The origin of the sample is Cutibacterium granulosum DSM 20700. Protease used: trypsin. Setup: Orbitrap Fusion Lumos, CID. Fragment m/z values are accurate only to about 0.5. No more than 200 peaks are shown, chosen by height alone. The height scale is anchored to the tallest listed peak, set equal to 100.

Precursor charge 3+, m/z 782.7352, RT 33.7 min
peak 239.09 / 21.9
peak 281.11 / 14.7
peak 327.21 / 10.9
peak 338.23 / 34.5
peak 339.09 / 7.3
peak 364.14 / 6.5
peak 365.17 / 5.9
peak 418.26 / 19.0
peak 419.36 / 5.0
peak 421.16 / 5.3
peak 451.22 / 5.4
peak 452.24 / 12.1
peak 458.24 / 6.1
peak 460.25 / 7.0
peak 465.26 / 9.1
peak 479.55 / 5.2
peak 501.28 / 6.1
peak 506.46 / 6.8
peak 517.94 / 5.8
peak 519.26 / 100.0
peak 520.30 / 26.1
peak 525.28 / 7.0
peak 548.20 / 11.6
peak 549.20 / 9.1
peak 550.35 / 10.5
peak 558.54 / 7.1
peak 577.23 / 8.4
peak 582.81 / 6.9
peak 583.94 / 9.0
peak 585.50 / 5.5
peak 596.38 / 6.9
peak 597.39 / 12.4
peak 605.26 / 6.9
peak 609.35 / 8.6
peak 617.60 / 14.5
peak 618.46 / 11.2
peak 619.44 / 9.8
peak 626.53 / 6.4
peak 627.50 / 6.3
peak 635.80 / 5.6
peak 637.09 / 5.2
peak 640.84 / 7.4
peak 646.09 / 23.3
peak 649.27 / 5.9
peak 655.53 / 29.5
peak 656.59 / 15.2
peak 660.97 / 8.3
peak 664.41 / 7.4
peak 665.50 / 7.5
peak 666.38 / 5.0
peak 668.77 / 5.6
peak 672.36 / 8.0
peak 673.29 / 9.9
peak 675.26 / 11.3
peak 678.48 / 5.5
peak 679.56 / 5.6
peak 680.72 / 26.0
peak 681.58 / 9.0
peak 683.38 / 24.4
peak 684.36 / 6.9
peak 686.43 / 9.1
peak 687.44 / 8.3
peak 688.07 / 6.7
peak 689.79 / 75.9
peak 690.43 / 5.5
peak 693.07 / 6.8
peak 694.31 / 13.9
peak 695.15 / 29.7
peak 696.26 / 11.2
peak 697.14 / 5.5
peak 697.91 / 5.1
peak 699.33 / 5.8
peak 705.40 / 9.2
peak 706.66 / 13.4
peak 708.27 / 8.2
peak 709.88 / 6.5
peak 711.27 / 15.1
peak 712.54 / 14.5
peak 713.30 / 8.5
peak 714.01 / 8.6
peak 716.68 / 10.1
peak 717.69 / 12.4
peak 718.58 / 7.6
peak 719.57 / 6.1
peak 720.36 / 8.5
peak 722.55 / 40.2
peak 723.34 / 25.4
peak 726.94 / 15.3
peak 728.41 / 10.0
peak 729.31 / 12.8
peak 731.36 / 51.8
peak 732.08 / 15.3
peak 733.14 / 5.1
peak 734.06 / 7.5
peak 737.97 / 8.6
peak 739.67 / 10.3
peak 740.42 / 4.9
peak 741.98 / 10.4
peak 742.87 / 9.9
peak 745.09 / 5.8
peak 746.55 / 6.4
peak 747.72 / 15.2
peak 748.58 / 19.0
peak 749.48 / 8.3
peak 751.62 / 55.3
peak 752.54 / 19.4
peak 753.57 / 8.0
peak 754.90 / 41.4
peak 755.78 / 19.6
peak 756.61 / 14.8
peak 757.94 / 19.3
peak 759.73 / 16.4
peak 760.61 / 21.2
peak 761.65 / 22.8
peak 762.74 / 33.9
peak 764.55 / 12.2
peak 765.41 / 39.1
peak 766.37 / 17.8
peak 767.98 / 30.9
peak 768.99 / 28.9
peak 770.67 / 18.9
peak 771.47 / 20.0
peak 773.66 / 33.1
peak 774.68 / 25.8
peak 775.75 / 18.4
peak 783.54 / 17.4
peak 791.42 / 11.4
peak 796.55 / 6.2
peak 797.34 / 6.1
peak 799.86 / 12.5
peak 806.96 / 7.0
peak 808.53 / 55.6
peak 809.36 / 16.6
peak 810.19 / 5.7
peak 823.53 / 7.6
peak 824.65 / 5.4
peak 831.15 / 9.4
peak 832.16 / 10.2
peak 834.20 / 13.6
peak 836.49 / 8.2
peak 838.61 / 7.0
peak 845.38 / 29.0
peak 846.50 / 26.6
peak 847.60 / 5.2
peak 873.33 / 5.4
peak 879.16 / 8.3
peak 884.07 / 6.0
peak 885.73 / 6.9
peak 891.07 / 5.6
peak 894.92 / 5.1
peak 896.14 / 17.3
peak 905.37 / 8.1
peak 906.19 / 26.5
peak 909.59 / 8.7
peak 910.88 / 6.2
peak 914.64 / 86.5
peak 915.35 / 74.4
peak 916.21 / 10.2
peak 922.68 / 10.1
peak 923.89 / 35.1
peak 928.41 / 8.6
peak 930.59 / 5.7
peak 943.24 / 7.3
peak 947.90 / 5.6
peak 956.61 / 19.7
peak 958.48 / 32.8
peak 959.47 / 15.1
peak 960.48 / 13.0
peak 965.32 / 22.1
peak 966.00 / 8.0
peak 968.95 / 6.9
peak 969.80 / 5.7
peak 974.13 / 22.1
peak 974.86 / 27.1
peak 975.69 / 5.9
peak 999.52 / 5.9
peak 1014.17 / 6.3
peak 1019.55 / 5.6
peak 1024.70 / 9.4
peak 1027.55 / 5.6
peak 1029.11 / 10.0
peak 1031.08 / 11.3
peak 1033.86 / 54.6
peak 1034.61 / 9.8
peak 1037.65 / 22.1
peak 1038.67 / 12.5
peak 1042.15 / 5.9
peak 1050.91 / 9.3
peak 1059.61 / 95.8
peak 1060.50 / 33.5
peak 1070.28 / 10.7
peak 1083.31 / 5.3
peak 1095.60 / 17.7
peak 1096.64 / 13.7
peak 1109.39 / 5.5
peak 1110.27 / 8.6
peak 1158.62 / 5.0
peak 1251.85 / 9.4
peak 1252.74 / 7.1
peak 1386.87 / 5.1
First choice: TKGLTGQHVDTLHLNPDTHVY, very high, 99%
Modified residues: none
Precursor error: +3.1 ppm
Intensity explained: 30%
Cleavages seen: 14 of 20
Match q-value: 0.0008
Protein match: 1,4-alpha-glucan branching enzyme (L860_03690, A0A9X5R455)
Residues: 520-540
Species: Cutibacterium granulosum
Measured neutral mass: 2345.184 Da
Residues whose order the peaks leave open: T1-L4, V9-D10, T11-L12, P16-D17
Matched peaks: 281.11: y(2); 418.26: y(3); 419.36: y(3) 13C; 519.26: y(4); 520.30: y(4) 13C; 655.53: y(11)++; 686.43: b(7); 689.79: b(19)+++; 695.15: b(13)++; 722.55: b(20)+++; 731.36: y(6); 751.62: b(14)++; 762.74: y(13)++; 808.53: b(15)++; 823.53: b(8); 831.15: y(14)++; 845.38: y(7); 894.92: y(15)++; 914.64: b(17)++; 923.89: y(16)++; 958.48: y(8); 959.47: y(8) 13C; 974.13: y(17)++; 1033.86: b(19)++; 1037.65: b(10); 1038.67: b(10) 13C; 1095.60: y(9); 1096.64: y(9) 13C